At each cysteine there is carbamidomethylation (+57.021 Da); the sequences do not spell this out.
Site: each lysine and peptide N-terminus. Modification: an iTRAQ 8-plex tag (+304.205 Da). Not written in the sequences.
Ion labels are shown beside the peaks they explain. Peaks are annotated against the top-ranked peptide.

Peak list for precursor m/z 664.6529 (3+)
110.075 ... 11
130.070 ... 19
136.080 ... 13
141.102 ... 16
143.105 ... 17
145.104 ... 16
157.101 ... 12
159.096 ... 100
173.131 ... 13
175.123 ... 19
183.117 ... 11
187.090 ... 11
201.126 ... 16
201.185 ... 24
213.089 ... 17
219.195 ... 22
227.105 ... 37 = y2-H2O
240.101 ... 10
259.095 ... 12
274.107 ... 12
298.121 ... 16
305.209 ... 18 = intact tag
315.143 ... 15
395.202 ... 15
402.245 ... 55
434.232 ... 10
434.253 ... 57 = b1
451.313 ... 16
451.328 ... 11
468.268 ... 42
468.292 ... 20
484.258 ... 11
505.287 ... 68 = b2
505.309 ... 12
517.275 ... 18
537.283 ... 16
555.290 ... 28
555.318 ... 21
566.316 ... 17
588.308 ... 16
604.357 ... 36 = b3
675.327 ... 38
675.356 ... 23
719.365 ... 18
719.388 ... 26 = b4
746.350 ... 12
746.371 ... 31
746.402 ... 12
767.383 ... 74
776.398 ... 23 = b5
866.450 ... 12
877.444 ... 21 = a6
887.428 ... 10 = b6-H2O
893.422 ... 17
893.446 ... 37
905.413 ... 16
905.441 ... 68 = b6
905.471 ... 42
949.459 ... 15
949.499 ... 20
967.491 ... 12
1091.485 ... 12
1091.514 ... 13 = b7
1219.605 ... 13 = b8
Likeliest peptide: EAVDGEWQQVTTVEP (very strong)
Formula: C80[13C]7H134N21[15N]O31 | Observed mass: 1990.937 Da | Stretches of unproven order: Q9-P15
Likely interfering peptide: YSPDVTMFASADLNR, 3+, precursor 664.32. Ions: 402.25: y3, 588.31: y5, 746.37: y7, 767.38: b4, 866.45: b5, 967.49: b6

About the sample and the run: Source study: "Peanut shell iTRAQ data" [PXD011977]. Sample source (organism): Arachis hypogaea. Conditions of this sample: run type: fraction series; material: shell; extract: high-pH reversed-phase peptide fraction; itraq channels: mixed treatment conditions. Enzyme: trypsin. The mass spectrometer used for acquisition was TripleTOF 5600.